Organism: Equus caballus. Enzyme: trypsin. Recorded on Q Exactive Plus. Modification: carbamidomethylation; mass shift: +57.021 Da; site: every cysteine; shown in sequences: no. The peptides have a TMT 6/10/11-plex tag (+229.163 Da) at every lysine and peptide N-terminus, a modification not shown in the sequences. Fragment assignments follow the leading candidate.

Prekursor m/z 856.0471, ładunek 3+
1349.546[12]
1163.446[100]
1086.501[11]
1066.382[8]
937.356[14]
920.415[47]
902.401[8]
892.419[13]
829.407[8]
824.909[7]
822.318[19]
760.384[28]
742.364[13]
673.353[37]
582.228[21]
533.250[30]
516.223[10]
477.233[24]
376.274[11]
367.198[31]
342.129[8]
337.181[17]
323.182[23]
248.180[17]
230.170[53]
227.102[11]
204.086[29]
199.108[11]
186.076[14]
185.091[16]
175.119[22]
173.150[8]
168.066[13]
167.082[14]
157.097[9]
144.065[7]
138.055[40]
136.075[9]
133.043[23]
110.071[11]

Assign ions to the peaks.
133.043 [imm. C(cam)] | 157.097 [PS-CO internal] | 167.082 [PS-H2O internal] | 175.119 [y1] | 185.091 [PS internal] | 199.108 [PT internal] | 227.102 [PE internal] | 230.170 [cleaved tag] | 342.129 [PED internal] | 477.233 [b2] | 516.223 [y4-NH3] | 533.250 [y4] | 582.228 [y9++] | 673.353 [b4] | 760.384 [b5] | 822.318 [y6] | 892.419 [a6] | 902.401 [b6-H2O] | 920.415 [b6] | 937.356 [y7] | 1066.382 [y8] | 1086.501 [b8-H2O] | 1163.446 [y9] | 1349.546 [y11]

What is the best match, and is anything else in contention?
SCPVSCPSLSVPEDCEPTCR - 99%

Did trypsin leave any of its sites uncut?
There are none.

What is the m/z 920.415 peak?
m/z: 920.415 | Ion: b6 | Description: the first 6 residues (SCPVSC), charge 1+